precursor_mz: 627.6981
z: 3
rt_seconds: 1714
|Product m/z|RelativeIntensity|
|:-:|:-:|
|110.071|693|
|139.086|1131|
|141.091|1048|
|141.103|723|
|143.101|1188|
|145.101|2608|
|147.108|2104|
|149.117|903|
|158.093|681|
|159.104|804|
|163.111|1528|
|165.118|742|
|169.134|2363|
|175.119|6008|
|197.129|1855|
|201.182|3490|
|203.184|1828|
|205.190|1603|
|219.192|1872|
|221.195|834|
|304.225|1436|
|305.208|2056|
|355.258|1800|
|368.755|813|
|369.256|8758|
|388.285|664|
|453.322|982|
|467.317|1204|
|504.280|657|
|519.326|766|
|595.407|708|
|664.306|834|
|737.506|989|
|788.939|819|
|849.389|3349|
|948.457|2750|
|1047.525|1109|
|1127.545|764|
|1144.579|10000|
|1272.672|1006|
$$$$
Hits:
* [iTRAQ8plex]-K[iTRAQ8plex]PVVGQC[Carbamidomethyl]TIDR (prob. 99%)
Chemical formula: C67[13C]14H141N23[15N]2O23S; Error: -2.0 ppm; Intensity explained: 55%; Backbone bonds with an ion: 7 of 10; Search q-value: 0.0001; Residues whose order the peaks leave open: G5-Q6, T8-D10
Peaks accounted for:
  175.119 y1+
  504.280 y4+
  664.306 y5+
  849.389 y7+
  948.457 y8+
  1047.525 y9+
  1144.579 y10+
  737.506 b1+
  369.256 b1++
  467.317 b3++
  158.093 y1-NH3+
  1127.545 y10-NH3+
  169.134 PV-CO internal
  197.129 PV internal

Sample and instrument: This sample is of Capra hircus origin. Sample details: strain: Anhui white goat; material: ovary; itraq mix: prepubertal and pubertal ovaries. Proteolysis was carried out with trypsin. The measurements were made on Q Exactive HF.